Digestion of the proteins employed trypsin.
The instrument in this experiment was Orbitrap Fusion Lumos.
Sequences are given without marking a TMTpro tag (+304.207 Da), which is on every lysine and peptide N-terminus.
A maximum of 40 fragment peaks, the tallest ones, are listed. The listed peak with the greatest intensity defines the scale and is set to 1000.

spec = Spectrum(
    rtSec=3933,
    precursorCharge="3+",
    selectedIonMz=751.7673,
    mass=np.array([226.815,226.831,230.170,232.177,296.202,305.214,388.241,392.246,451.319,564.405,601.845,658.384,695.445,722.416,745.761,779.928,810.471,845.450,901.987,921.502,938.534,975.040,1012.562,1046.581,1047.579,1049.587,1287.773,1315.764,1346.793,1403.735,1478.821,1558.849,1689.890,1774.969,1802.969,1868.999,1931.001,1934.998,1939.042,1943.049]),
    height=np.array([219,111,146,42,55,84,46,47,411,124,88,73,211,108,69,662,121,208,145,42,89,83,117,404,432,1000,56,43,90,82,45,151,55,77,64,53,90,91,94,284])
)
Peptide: SLNRPAGTTIQDMIK, very strong, 99%
PTMs: only the fixed ones
Formula: C85[13C]14H171N23[15N]4O29S
Monoisotopic mass: 2252.2808 Da
Mass error: -0.3 ppm
Explained intensity: 47%
Backbone bonds with an ion: 8 of 14
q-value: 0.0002
Precursor neutral mass: 2252.280 Da
Residues the ladder does not order: L2-R4, P5-T9
Assigned peaks:
451.319	y1
564.405	y2
695.445	y3
810.471	y4
938.534	y5
1478.821	y11
392.246	b1
388.241	b4++
601.845	b9++
1315.764	b10
658.384	b10++
722.416	b11++
1558.849	b12
779.928	b12++
1689.890	b13
845.450	b13++
1802.969	b14
901.987	b14++
921.502	y5-NH3
1287.773	a10
1774.969	a14
745.761	parent-H2O+++
305.214	tag ion